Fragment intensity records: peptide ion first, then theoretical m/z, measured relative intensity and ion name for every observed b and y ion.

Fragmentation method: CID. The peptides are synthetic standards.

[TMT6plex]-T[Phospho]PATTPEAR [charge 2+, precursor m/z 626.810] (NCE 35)
246.156 14 y2
373.196 3 y7++
411.184 47 b1
421.722 2 y8++
472.251 8 y4
508.237 2 b2
573.299 7 y5
579.274 11 b3
674.347 3 y6
745.384 6 y7
781.369 4 b5
842.437 100 y8
1007.465 10 b7
1078.502 2 b8

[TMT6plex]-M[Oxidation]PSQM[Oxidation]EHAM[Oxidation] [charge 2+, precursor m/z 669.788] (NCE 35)
237.090 3 y2
374.149 5 y3
377.206 10 b1
474.258 3 b2
481.689 3 y8++
503.192 4 y4
551.747 50 b7++
561.290 2 b3
587.265 100 b8++
650.227 2 y5
689.349 4 b4
836.384 4 b5
962.371 13 y8
965.427 11 b6
1102.486 4 b7

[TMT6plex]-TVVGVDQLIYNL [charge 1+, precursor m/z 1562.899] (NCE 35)
529.355 20 b3
586.376 18 b4
685.445 27 b5
800.472 100 b6
928.530 53 b7
1041.614 78 b8
1154.698 87 b9
1317.762 29 b10
1431.804 13 b11

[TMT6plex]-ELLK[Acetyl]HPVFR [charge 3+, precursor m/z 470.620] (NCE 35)
175.119 2 y1
259.658 7 y4++
322.187 4 y2
328.187 9 y5++
359.213 3 b1
378.247 3 b4++
413.240 3 y6++
421.256 4 y3
446.776 42 b5++
495.303 1 b6++
518.309 100 y4
526.324 1 y8++
544.837 4 b7++
585.381 10 b3
618.371 6 b8++
655.367 16 y5
755.486 45 b4
892.545 4 b5

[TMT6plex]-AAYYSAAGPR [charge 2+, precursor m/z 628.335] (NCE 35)
272.172 10 y2
301.207 44 b1
329.193 28 y3
361.185 7 y7++
372.244 43 b2
400.230 27 y4
471.267 25 y5
478.235 10 y9++
535.308 43 b3
558.299 38 y6
698.371 32 b4
721.363 38 y7
785.403 25 b5
856.440 43 b6
884.426 48 y8
927.477 100 b7
955.463 69 y9
984.499 44 b8
1081.552 20 b9

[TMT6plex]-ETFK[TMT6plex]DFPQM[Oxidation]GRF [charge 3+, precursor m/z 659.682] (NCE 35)
540.310 100 b5++
613.845 19 b6++
726.400 5 b8++
898.424 19 y7

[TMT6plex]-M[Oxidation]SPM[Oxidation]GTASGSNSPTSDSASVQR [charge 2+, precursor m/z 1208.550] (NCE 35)
464.238 5 b2
489.278 5 y4
560.315 2 y5
647.347 57 y6
762.374 5 y7
849.406 5 y8
976.934 5 y20++
1047.506 12 y10
1081.486 2 b9
1168.518 100 b10
1282.561 2 b11
1335.614 2 y13
1392.635 2 y14
1479.667 10 y15
1550.704 5 y16
1769.752 7 b16
1952.861 5 y20

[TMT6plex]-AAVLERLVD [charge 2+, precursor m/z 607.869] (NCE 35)
301.207 5 b1
372.244 7 b2
435.274 37 b6++
471.313 11 b3
491.816 27 b7++
502.298 11 y4
541.350 100 b8++
584.397 11 b4
631.341 2 y5
713.440 13 b5
744.425 5 y6
843.493 5 y7
914.531 9 y8
982.625 2 b7

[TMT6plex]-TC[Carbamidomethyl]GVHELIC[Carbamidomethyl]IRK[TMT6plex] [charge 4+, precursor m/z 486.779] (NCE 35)
266.692 3 y2++
323.234 3 y3++
331.218 2 b1
376.276 14 y1
387.572 2 y7+++
392.702 42 b5++
403.249 6 y4++
457.224 30 b6++
459.791 21 y5++
466.281 36 y9+++
491.249 3 b2
513.766 17 b7++
516.333 79 y6++
523.613 11 b11+++
532.377 3 y2
538.632 3 y11+++
548.270 32 b3
570.308 11 b8++
580.855 100 y7++
645.461 2 y3
647.338 67 b4
649.384 74 y8++
650.323 20 b9++
727.429 2 y10++

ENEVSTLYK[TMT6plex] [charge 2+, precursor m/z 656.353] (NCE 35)
244.093 1 b2
373.135 4 b3
376.276 34 y1
377.239 5 y4++
472.204 6 b4
539.339 100 y2
559.236 2 b5
753.471 13 y4
773.368 19 b7
840.503 32 y5
936.431 8 b8
939.571 6 y6
1068.614 1 y7

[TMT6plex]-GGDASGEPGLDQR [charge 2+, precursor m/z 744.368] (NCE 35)
287.192 3 b1
303.178 73 y2
344.213 3 b2
418.204 2 y3
459.240 52 b3
530.277 6 b4
531.289 2 y4
588.310 1 y5
617.309 6 b5
674.331 10 b6
685.363 86 y6
803.373 88 b7
814.405 2 y7
871.427 5 y8
900.426 2 b8
957.448 3 b9
958.459 5 y9
1029.496 43 y10
1070.532 6 b10
1185.558 100 b11
1201.544 1 y12
1313.617 4 b12

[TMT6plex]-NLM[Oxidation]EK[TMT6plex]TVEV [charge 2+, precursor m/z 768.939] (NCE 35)
344.213 18 b1
457.297 15 b2
540.794 7 y7++
545.820 15 b5++
596.344 29 b6++
597.336 9 y8++
604.333 11 b3
645.878 100 b7++
710.400 97 b8++
733.375 15 b4
804.503 26 y5
933.545 11 y6
1080.581 9 y7
1090.633 2 b5
1193.665 7 y8
1290.749 2 b7

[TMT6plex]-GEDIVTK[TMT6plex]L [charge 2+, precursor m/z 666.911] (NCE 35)
287.192 2 b1
345.242 2 y4++
401.784 7 y5++
416.234 11 b2
459.297 4 y6++
489.360 9 y2
523.818 3 y7++
531.261 75 b3
590.407 20 y3
601.363 63 b7++
644.345 100 b4
689.476 13 y4
743.414 12 b5
802.560 58 y5
844.461 5 b6
917.587 11 y6
1046.630 3 y7

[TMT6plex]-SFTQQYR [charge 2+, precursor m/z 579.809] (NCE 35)
175.119 17 y1
317.202 19 b1
338.182 19 y2
464.271 31 b2
466.241 9 y3
565.318 44 b3
594.299 9 y4
693.377 52 b4
695.347 25 y5
821.435 100 b5
842.416 34 y6
984.499 45 b6